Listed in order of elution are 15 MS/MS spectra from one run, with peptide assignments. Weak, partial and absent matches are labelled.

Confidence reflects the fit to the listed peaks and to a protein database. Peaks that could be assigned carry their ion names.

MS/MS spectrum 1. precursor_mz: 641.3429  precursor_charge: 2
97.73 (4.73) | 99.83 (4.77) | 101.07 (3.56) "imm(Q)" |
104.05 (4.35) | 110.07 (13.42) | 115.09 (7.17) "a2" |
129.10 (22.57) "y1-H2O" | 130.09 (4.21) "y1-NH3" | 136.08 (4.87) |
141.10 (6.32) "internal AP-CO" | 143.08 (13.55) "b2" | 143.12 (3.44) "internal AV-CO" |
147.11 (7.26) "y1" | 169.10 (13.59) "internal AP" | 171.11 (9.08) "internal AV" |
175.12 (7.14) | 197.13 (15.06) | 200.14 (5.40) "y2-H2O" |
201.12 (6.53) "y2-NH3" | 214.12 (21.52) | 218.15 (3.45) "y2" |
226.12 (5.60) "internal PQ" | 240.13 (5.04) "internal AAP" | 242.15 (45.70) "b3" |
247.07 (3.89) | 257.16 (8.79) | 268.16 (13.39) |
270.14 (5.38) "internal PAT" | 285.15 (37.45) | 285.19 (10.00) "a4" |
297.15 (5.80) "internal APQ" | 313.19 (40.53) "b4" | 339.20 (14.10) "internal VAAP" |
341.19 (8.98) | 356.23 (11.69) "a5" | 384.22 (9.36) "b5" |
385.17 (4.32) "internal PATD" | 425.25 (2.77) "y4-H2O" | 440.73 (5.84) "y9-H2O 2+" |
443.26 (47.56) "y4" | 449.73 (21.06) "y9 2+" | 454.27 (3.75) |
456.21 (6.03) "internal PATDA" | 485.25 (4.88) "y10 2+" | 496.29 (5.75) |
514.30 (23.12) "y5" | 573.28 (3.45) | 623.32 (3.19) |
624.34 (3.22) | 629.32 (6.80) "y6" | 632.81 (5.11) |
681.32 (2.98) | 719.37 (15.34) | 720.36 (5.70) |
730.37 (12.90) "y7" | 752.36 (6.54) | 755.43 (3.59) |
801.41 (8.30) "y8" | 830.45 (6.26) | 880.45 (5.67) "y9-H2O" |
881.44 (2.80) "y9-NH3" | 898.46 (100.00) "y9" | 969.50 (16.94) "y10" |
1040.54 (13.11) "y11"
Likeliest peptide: AAVAAPATDAPQAK, probability 99%

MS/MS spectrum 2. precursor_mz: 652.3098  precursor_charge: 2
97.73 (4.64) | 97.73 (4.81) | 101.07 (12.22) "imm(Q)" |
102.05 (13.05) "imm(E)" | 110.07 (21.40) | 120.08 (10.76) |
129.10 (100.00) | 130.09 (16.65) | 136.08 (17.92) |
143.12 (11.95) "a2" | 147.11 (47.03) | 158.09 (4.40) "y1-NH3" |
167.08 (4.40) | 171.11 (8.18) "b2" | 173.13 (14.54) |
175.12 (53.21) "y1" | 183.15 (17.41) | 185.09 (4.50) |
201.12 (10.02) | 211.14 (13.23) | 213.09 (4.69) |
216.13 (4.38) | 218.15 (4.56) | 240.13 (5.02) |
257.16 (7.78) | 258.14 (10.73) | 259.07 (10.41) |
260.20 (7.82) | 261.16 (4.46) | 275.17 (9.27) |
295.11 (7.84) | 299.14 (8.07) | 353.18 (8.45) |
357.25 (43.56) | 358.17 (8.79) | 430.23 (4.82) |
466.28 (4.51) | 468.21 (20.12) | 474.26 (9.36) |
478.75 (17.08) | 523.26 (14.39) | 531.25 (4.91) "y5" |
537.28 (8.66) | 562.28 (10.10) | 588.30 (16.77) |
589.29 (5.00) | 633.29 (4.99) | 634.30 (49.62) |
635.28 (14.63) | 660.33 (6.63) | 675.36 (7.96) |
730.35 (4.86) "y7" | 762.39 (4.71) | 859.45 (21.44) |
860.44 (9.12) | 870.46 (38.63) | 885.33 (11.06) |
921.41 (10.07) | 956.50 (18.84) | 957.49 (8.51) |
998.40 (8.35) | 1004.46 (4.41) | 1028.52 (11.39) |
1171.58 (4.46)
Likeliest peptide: AVELC(+57.02)AQPDSGR isolated at M+1, probability 30% / ELEQEREDQK, probability 5% / anything else, probability 65%
The fragments do not clearly separate these candidates.

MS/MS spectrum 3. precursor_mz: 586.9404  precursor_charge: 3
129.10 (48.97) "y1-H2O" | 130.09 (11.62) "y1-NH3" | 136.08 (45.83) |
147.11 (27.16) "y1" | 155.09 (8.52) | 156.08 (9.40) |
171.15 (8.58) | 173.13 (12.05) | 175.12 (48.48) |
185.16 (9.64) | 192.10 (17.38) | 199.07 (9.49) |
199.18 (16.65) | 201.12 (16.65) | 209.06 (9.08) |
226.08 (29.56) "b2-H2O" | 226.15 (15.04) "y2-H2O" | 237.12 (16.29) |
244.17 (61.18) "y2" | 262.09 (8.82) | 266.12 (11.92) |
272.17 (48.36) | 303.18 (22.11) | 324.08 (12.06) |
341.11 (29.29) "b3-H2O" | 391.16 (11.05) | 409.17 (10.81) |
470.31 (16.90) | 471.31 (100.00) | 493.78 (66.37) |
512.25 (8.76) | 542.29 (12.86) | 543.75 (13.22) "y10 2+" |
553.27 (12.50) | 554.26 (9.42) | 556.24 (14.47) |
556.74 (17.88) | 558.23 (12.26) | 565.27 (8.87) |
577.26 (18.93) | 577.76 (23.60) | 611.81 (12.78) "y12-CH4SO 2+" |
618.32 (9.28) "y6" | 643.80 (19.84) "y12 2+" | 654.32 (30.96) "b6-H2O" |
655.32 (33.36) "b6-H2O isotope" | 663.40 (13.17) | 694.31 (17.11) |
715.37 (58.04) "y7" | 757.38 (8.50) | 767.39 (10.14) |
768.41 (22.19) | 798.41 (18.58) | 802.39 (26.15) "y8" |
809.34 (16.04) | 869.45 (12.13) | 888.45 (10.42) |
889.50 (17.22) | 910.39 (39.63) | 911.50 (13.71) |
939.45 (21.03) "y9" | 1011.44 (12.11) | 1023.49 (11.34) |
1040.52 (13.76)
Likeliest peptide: ENDLSIM(+15.99)HSPSASEPK isolated at M+1, probability 99%

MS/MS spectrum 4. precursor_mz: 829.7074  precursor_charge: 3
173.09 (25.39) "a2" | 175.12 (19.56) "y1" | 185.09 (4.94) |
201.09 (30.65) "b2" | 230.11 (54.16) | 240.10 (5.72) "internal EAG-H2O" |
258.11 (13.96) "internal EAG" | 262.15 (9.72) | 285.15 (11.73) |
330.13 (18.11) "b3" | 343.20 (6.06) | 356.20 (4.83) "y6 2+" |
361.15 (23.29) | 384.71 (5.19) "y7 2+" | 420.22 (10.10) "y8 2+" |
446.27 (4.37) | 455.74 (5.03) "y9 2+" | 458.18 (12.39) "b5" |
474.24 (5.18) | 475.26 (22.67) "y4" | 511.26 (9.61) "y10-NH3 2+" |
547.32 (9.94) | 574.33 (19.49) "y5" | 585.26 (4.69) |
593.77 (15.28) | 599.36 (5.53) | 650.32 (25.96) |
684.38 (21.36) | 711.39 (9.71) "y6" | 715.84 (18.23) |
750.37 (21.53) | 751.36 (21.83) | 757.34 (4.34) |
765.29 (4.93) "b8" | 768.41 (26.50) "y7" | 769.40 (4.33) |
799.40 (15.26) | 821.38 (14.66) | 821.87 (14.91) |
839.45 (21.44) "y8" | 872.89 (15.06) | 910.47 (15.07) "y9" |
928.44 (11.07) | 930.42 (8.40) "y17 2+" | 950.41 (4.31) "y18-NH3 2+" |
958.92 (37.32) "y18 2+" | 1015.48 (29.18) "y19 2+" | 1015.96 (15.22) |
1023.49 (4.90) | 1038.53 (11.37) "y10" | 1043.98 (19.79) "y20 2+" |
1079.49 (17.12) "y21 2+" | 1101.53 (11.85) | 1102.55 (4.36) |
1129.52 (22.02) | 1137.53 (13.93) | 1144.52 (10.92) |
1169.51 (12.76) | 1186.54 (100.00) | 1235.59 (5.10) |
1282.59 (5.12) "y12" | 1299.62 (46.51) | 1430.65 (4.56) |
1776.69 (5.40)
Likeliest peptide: AEEAGIGDTPNQEDQAAGHVTQAR with a sodium ion in place of a proton (+21.982 Da) (unlocalised), probability 90%

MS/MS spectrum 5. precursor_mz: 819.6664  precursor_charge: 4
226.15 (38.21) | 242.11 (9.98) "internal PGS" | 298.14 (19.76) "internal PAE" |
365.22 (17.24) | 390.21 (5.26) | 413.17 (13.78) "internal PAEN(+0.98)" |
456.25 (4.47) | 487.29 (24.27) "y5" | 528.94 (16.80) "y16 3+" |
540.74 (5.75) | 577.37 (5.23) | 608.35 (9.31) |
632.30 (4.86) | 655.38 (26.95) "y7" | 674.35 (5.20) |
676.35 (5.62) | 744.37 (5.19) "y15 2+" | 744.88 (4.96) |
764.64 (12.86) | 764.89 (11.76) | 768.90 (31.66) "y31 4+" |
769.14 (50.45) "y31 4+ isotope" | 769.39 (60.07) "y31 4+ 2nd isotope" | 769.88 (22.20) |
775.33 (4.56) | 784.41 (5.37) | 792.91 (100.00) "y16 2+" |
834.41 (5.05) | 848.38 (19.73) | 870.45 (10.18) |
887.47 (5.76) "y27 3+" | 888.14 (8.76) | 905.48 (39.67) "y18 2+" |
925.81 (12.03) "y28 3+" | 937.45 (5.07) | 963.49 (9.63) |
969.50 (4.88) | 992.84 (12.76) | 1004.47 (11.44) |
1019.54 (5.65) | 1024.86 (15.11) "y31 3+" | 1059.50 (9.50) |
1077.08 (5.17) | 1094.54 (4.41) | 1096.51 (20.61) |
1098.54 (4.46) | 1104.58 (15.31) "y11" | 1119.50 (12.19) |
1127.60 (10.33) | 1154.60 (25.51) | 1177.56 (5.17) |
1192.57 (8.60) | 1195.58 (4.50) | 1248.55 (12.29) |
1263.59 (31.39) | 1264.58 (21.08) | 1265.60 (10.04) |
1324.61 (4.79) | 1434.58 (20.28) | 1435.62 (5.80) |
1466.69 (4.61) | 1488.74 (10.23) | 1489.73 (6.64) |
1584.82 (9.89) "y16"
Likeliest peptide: TTPAEN(+0.98)GVNHTASLAPKPPSQAPHSQPAPGSVK isolated at M+1, probability 75% / TTPAENGVN(+0.98)HTASLAPKPPSQAPHSQPAPGSVK isolated at M+1, probability 15%

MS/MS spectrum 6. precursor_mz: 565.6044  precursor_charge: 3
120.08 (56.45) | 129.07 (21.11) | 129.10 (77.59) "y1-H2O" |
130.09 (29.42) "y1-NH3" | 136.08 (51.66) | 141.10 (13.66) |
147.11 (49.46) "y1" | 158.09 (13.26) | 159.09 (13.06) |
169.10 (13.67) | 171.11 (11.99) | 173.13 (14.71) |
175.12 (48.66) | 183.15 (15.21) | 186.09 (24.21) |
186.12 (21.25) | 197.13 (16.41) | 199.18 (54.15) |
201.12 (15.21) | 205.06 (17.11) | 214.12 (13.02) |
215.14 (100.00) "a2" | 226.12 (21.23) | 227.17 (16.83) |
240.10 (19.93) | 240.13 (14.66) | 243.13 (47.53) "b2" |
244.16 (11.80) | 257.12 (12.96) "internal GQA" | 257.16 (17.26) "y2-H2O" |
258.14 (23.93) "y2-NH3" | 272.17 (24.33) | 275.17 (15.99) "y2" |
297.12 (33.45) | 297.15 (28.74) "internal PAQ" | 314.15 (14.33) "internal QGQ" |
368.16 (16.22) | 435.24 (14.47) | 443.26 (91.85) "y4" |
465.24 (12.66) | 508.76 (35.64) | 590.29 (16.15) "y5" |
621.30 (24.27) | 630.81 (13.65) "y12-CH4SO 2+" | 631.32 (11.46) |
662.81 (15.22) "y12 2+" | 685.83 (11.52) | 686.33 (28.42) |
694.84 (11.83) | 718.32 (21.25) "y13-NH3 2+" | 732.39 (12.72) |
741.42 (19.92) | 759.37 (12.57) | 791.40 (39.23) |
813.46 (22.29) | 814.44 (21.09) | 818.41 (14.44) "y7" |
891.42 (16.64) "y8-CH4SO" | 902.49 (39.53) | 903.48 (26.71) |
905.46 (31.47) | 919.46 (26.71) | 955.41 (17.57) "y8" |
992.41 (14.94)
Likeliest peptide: LEQGQAIDDLM(+15.99)PAQK plus a sodium ion in place of a proton (+21.982 Da), site not determined, probability 90%

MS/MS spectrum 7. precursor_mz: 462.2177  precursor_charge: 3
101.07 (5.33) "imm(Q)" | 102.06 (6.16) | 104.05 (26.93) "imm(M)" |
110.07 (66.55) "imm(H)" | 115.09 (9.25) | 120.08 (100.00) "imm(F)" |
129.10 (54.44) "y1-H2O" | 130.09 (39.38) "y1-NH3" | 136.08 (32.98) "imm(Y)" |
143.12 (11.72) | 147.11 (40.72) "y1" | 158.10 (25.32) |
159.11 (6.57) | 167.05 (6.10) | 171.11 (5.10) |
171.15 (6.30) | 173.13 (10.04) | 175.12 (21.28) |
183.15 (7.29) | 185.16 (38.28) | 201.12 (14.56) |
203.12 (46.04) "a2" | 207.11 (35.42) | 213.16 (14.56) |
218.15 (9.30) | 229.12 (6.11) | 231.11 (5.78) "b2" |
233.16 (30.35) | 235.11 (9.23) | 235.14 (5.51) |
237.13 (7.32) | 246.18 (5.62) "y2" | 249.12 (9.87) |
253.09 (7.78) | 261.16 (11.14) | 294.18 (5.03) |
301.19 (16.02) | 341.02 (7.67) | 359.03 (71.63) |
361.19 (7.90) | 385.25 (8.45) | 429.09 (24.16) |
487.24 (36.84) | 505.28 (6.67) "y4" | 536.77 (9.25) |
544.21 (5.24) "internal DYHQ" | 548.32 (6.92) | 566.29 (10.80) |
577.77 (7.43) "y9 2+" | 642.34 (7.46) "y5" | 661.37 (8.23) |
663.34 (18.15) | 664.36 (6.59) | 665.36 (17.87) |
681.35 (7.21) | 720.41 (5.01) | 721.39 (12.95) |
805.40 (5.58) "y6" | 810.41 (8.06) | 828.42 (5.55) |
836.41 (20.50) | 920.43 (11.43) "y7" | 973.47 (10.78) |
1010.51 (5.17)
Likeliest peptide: MVSFDYHQMVK, probability 95%

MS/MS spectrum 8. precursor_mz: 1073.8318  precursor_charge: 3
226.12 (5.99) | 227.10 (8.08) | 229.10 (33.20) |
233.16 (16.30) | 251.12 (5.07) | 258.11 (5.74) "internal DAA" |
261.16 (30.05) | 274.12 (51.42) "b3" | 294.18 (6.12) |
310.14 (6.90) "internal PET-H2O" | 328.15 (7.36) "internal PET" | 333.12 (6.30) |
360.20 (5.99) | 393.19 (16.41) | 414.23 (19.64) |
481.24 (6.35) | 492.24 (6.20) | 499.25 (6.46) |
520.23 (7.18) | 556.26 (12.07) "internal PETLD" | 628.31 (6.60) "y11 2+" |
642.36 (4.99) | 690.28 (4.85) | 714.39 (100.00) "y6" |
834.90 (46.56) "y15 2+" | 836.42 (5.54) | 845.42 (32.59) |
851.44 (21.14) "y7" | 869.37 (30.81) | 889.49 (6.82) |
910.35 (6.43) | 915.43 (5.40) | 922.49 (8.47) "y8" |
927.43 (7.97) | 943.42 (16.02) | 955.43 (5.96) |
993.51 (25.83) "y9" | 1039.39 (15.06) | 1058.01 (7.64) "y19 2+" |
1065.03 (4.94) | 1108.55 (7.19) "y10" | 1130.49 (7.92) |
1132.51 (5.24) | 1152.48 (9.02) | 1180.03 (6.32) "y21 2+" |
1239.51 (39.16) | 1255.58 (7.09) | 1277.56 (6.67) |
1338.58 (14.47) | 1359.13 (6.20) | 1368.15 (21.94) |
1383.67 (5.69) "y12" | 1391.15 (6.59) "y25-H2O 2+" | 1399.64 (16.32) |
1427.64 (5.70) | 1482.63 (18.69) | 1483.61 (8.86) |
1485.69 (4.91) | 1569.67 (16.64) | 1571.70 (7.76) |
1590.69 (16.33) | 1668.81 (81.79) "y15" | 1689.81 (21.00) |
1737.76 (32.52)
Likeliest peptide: AAMFPETLDEGM(+15.99)Q(+0.98)IPSTQFDAAHPTNVQR, probability 50% / AAMFPETLDEGM(+15.99)QIPSTQFDAAHPTNVQR isolated at M+1, probability 35% / anything else, probability 15%
Deamidation and a 13C precursor both add about 1 Da.

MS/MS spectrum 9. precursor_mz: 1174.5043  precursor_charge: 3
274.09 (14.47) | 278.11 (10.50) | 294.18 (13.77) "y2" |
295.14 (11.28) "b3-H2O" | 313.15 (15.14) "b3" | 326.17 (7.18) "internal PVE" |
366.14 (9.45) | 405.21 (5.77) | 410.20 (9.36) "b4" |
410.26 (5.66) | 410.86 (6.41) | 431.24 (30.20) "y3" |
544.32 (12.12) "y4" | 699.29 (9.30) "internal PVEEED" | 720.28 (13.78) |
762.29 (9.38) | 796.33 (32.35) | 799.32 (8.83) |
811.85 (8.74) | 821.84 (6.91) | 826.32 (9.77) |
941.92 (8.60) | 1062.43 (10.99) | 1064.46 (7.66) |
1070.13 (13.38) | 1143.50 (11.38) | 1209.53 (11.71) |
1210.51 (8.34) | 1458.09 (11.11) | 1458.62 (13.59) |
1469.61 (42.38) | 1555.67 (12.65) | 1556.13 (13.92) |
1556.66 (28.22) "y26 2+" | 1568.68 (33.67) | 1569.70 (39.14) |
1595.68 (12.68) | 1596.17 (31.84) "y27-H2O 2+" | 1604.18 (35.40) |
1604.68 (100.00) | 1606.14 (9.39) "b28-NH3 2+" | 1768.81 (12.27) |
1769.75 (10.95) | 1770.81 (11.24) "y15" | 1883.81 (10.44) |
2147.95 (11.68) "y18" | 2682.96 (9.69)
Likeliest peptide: SPQPPVEEEDEHFDDTVVCLDTYNCDLHFK, probability 90%

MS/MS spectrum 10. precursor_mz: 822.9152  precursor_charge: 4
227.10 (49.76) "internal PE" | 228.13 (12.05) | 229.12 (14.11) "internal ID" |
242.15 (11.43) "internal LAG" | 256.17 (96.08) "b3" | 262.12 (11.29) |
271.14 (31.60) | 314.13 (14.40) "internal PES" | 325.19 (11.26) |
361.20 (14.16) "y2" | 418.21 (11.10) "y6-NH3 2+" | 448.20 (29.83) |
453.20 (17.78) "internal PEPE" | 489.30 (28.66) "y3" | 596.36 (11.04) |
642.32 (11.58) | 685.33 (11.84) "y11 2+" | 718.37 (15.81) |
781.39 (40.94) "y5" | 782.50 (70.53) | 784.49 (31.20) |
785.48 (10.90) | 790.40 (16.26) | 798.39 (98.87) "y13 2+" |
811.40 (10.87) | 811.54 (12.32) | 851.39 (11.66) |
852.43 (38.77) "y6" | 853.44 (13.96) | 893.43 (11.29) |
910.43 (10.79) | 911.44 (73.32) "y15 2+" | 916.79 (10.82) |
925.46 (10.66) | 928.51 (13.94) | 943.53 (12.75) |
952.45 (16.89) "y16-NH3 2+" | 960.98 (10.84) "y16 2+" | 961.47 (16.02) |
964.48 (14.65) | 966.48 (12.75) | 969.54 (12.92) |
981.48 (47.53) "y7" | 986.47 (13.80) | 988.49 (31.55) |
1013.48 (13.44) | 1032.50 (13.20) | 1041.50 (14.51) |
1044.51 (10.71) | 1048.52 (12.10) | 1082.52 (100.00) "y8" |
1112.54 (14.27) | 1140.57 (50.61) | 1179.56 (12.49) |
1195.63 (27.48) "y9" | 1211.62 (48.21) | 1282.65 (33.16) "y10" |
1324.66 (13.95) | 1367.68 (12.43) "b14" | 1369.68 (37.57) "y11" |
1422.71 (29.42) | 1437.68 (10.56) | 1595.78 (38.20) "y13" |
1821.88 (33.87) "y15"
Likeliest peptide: AALAGGTTM(+15.99)IIDHVVPEPESSLTEAYEKWR isolated at M+1, probability 90%

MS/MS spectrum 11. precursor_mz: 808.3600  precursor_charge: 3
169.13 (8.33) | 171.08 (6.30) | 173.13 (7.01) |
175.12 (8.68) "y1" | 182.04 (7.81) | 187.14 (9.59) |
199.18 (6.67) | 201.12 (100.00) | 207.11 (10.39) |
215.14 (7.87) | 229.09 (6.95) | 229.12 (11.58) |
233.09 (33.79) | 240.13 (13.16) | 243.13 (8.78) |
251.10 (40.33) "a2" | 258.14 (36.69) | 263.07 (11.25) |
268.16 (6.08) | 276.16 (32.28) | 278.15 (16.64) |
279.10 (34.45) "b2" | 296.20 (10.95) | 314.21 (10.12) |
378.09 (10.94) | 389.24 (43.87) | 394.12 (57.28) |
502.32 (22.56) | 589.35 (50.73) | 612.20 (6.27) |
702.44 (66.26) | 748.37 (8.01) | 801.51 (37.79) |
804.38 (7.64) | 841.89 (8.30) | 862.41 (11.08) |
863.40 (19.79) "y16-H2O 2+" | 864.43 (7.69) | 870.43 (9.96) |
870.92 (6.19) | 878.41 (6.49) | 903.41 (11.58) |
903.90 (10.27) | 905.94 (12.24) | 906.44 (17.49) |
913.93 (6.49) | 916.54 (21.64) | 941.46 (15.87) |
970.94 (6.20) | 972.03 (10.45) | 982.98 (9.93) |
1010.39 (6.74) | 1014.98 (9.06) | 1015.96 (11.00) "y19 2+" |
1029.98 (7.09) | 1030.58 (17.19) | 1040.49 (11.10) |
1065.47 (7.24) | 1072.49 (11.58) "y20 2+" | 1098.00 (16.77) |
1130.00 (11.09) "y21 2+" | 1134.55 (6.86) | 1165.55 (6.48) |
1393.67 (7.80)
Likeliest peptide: YDLDGDASMAKAVTGVVC(+57.02)YAC(+57.02)R isolated at M+1, probability 25% / anything else, probability 75%

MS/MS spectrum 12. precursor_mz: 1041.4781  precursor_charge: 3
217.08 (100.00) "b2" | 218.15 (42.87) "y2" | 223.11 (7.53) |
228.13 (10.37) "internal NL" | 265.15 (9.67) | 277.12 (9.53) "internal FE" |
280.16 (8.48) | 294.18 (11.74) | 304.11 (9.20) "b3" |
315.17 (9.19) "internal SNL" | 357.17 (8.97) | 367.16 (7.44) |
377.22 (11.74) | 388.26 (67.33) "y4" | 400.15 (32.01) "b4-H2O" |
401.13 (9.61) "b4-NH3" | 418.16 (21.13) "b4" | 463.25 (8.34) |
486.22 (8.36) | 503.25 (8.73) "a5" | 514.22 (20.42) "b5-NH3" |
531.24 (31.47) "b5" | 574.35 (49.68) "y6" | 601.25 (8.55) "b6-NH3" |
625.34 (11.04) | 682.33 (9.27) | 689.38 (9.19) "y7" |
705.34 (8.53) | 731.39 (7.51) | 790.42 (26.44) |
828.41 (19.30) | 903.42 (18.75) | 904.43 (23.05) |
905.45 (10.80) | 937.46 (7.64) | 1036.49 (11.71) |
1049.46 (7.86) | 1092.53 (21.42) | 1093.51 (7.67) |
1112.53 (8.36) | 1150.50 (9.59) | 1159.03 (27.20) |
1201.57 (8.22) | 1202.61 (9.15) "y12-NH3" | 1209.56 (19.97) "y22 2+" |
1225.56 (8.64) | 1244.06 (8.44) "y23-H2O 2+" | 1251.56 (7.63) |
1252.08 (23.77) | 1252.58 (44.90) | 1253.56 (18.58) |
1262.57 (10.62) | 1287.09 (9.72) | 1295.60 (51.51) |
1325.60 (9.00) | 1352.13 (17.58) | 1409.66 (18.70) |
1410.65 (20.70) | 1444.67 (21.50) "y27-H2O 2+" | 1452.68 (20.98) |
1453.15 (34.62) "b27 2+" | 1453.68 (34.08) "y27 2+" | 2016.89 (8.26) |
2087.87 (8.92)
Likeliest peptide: SESNLSSVCYIFESNNEGEKICDSVGLAK, probability 90%

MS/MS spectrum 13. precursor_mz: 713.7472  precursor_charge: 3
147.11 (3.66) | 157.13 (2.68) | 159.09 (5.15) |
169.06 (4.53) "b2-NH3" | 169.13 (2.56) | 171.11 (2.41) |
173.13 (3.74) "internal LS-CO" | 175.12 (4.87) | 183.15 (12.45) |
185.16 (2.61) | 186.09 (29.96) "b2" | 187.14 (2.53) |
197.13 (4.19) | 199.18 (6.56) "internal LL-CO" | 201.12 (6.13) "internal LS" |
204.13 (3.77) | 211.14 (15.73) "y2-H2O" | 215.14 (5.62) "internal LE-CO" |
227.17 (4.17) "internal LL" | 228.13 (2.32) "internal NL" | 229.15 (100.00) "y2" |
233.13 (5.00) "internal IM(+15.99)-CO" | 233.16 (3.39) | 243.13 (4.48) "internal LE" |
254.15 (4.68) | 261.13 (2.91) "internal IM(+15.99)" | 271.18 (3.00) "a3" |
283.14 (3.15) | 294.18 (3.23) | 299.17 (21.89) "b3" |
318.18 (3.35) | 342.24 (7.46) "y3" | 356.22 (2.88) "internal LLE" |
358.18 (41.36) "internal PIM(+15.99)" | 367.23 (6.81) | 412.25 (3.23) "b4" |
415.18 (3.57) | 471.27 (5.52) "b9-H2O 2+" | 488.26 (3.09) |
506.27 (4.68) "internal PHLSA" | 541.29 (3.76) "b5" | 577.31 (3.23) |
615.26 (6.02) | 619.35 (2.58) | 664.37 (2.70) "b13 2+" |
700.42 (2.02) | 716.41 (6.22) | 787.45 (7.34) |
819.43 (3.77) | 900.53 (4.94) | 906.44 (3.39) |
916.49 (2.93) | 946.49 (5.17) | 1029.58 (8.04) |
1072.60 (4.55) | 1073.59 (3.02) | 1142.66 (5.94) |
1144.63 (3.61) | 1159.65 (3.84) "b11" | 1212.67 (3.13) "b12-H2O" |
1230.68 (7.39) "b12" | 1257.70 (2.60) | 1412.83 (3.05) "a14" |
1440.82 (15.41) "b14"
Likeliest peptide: ANLLEIAPHLSAPLPIM(+15.99)LPL, probability 99%

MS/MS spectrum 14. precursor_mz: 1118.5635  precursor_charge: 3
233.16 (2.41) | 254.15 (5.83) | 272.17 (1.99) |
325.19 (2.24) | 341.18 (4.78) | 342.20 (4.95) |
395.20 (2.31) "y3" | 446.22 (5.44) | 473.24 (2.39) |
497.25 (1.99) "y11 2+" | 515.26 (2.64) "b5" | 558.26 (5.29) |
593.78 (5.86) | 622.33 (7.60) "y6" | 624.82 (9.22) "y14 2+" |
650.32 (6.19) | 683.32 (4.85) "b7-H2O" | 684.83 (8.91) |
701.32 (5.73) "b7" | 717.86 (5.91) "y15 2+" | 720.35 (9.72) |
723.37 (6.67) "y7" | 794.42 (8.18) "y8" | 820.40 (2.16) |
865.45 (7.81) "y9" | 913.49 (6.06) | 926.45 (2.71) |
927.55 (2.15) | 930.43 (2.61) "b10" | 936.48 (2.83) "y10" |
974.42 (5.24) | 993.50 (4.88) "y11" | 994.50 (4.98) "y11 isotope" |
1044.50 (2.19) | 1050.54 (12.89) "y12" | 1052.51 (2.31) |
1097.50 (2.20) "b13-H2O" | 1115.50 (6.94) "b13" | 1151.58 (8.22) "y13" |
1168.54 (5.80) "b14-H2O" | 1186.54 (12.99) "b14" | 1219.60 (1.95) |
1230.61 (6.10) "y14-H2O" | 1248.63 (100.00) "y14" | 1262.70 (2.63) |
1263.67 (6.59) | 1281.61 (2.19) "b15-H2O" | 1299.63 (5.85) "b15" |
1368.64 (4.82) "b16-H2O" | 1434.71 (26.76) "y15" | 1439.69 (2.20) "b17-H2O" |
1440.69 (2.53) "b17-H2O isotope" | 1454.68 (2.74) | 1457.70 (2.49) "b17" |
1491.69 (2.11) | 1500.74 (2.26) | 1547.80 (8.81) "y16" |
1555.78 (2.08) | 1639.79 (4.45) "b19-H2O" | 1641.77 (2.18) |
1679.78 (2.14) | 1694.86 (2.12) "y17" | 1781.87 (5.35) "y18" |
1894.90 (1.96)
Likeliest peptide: LGSWAGEGTAGGAALSALSFLWPTGGAAATGGLGYR isolated at M+2, probability 99%

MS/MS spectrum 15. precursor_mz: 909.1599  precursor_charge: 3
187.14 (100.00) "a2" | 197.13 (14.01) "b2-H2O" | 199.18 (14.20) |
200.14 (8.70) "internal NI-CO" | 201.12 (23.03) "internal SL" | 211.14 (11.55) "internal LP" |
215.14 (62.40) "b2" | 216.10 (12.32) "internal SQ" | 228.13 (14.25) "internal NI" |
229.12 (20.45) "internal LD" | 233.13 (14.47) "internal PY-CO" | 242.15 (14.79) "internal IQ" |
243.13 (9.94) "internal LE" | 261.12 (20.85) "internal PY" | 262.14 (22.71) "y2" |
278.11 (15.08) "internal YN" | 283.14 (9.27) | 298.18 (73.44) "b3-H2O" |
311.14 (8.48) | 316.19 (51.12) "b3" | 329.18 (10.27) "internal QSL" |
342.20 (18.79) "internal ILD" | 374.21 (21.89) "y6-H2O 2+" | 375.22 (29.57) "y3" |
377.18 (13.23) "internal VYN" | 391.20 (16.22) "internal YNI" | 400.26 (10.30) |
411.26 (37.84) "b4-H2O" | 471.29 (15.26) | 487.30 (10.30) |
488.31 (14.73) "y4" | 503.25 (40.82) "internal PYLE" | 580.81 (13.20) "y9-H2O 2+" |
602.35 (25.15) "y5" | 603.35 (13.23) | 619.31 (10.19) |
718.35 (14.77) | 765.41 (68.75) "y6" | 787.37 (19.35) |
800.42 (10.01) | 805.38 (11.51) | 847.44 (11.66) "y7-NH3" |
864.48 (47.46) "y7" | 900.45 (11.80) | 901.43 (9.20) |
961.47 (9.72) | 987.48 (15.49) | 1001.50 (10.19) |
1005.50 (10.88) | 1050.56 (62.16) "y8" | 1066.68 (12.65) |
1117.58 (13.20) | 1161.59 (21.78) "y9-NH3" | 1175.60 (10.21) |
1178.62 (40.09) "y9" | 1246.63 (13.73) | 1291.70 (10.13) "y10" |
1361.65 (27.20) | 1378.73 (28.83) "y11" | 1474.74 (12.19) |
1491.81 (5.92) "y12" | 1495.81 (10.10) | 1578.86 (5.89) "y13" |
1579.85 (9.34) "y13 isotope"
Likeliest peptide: TITLPYLESQSLSIQWVYNILDK isolated at M+1, probability 98%

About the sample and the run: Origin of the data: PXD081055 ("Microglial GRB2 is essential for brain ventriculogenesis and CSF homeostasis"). Sample source (organism): Mus musculus. Recorded for this sample: material: whole brain; genotype: wild type (Grb2 fl/fl control). Proteolysis: trypsin. Spectra from Q Exactive Plus, fragmentation method HCD.